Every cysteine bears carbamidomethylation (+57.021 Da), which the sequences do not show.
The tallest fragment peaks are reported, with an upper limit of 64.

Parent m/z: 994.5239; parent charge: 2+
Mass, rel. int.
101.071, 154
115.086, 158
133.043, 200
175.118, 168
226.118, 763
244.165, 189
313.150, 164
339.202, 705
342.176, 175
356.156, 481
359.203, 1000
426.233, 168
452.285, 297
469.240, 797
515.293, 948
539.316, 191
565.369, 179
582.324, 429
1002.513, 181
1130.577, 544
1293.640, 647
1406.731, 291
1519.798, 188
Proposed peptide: (carb)-SPQLLIYGATSLADGVPSR
Estimated confidence: 85%
PTMs: carbamylation on the N-terminus; Elemental formula: C87H142N24O29; Calculated monoisotopic mass: 1987.0375 Da; Observed mass: 1987.033 Da; Residues the ladder does not order: S1-Q3, G8-A9, T10-D14, G15-V16, P17-S18
Interpreted peaks: 101.071 [immonium Q], 175.118 [y_1], 226.118 [internal PQ], 339.202 [internal PQL], 342.176 [y_3-NH3], 356.156 [b_3], 359.203 [y_3], 452.285 [internal PQLL], 469.240 [b_4], 515.293 [y_5], 565.369 [internal PQLLI], 582.324 [b_5], 1002.513 [y_10], 1130.577 [y_12], 1293.640 [y_13], 1406.731 [y_14], 1519.798 [y_15]

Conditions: Sample from Rattus norvegicus. Conditions of this sample: method: nanoLC-MS/MS, data-dependent acquisition, label-free. Peptides were produced with trypsin as the protease.